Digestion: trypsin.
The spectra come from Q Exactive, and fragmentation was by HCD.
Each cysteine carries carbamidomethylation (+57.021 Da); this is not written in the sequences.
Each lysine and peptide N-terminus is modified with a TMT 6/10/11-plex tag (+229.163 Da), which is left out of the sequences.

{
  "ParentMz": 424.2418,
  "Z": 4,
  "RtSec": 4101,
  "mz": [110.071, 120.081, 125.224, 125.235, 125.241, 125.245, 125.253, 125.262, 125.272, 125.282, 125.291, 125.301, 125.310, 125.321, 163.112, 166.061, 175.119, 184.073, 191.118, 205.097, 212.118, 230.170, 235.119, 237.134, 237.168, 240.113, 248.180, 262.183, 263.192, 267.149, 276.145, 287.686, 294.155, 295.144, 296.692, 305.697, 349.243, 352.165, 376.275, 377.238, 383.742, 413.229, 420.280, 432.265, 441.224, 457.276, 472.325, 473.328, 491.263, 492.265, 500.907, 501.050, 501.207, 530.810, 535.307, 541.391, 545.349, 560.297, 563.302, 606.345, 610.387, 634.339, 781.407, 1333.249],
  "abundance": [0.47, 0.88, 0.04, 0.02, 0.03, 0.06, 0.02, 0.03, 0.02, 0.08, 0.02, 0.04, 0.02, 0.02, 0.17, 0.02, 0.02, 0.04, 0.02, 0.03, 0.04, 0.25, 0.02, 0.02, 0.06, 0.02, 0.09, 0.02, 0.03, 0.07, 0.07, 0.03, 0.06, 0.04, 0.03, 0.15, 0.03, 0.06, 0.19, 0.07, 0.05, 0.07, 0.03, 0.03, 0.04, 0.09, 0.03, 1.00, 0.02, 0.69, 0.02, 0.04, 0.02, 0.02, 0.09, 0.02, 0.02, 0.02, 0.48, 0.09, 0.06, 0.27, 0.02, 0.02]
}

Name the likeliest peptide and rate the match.
FDAAFFGVHPK
Estimated confidence: almost certain
Could also be: none close

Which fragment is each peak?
{"y1 +K": 376.28, "y2 +P": 473.33, "y2++": 237.17, "y3 +H": 610.39, "y3++": 305.70, "y5++ +GV": 383.74, "y6++ +F": 457.28, "y7++ +F": 530.81, "b1 +F": 377.24, "b2 +D": 492.27, "b3 +A": 563.30, "b4 +A": 634.34, "b5 +F": 781.41, "a1": 349.24, "a3": 535.31, "a4": 606.35, "FG internal": 205.10, "HP internal": 235.12, "VH internal": 237.13, "FF-CO internal": 267.15, "GVH internal": 294.16, "FF internal": 295.14, "FFG internal": 352.17, "FGVH internal": 441.22, "imm(H)": 110.07, "imm(F)": 120.08, "tag ion": 230.17}

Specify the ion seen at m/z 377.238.
At m/z 377.238 the ion is b1, which denotes the first residue (F), charge 1+.

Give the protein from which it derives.
Fatty acid synthase (A0A8C5A6L5), residues 60 to 70 (shared; other genes: 9).

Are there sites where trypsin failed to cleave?
There are none.

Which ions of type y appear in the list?
y1, y2, y3, y5, y6 and y7.